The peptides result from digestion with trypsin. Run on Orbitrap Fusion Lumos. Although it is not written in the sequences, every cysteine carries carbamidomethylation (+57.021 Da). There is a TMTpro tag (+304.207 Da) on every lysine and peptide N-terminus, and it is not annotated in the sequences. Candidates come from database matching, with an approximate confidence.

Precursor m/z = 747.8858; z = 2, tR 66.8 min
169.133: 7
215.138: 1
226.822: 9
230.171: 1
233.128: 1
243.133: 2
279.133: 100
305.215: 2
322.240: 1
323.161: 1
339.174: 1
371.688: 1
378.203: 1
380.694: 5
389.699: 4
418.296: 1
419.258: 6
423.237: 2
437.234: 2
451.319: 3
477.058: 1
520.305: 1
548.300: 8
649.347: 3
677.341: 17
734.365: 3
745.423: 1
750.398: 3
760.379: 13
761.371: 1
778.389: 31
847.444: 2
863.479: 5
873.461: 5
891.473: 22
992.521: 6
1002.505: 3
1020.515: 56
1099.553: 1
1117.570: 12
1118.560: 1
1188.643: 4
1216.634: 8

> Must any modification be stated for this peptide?
Nope.

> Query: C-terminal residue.
Y (tyrosine).

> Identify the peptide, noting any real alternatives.
NEETLEPVPY
Certainty: 0.99
Other contenders: -

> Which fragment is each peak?
int. TL 215.138
int. LE 243.133
y2 279.133
whole tag 305.215
y3 378.203
b1 419.258
a2 520.305
b2 548.300
a3 649.347
b3 677.341
a4 750.398
b4-H2O 760.379
b4 778.389
a5 863.479
b5-H2O 873.461
b5 891.473
a6 992.521
b6-H2O 1002.505
b6 1020.515
b7-H2O 1099.553
b7 1117.570
a8 1188.643
b8 1216.634

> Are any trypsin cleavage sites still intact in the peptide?
No site was missed.